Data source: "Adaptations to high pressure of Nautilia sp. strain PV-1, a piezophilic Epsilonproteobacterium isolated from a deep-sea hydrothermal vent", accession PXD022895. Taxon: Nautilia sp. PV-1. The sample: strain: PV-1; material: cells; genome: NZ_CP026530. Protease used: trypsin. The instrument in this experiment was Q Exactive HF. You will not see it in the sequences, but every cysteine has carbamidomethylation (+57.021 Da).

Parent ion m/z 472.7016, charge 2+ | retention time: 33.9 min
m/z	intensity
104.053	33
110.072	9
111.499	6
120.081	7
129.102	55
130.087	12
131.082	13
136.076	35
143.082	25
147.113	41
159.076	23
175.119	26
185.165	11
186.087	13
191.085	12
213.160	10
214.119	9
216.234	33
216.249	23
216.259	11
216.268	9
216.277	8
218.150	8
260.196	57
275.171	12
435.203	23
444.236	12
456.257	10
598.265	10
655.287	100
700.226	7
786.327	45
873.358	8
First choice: ASMGYCGAK 0.99
PTMs: only the fixed ones
Chemical formula: C38H61N11O13S2
Calculated mass: 943.3892 Da
Precursor mass error: -0.6 ppm
Explained intensity: 58%
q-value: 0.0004
From protein: Inosine-5'-monophosphate dehydrogenase (guaB, B9L902)
Protein positions: 436-444
What each peak is:
104.053	33	imm(M)
110.072	9	unknown
111.499	6	unknown
120.081	7	unknown
129.102	55	y1-H2O
130.087	12	y1-NH3
131.082	13	a2
136.076	35	imm(Y)
143.082	25	unknown
147.113	41	y1
159.076	23	b2
175.119	26	unknown
185.165	11	unknown
186.087	13	unknown
191.085	12	unknown
213.160	10	unknown
214.119	9	unknown
216.234	33	unknown
216.249	23	unknown
216.259	11	unknown
216.268	9	unknown
216.277	8	unknown
218.150	8	y2
260.196	57	unknown
275.171	12	y3
435.203	23	y4
444.236	12	unknown
456.257	10	unknown
598.265	10	y5
655.287	100	y6
700.226	7	unknown
786.327	45	y7
873.358	8	y8